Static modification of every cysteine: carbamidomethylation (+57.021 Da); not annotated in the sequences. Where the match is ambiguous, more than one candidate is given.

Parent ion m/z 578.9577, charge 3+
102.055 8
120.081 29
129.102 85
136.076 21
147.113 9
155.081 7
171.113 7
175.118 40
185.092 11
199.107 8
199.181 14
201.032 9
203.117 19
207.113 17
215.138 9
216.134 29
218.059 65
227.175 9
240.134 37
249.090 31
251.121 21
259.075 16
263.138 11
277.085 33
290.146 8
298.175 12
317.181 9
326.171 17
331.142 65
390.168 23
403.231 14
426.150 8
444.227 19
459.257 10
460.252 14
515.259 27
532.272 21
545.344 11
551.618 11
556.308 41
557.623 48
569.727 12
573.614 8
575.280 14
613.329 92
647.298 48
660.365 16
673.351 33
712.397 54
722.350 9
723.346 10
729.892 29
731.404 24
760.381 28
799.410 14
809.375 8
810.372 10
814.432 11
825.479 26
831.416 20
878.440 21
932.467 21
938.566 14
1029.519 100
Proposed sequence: M[Oxidation]EITSKPTALDEIDR
Assignment confidence: 0.99
Molecular formula: C72H123N19O28S; Monoisotopic mass: 1733.8506 Da; Error: +0.4 ppm; Share of listed intensity explained: 38%; Order not shown by the fragments: M1-E2, T4-K6
Annotated peaks:
- y1, 175.118
- y2, 290.146
- y3, 403.231
- y4, 532.272
- y5, 647.298
- y6, 760.381
- y7, 831.416
- y8, 932.467
- y9, 1029.519
- y9 2+, 515.259
- y12 2+, 673.351
- y13 2+, 729.892
- b2, 277.085
- b3, 390.168
- b2-H2O, 259.075
- b3-CH4SO, 326.171
- a2, 249.090
- parent-CH4SO 3+, 557.623
- internal TSK, 317.181
- imm E, 102.055
Probable co-eluting peptide: GCLLVGPPGTGK, 2+, precursor 578.31. Ions: y1 147.113, b2 218.059, b3 331.142, b4 444.227, y5 459.257, y6 556.308, y7 613.329, y8 712.397, y9 825.479, y10 938.566

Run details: This one is from Marchantia polymorpha. Recorded for this sample: run type: fraction series; material: thallus with rhizoids; pooled conditions: Tak-1, Tak-2, Mpfer-1, Mpmri-1; extract: strong cation exchange fractionation; fraction: SCX fraction 6. The sample was digested using trypsin. The instrument was Q Exactive Plus, and the fragmentation method was HCD.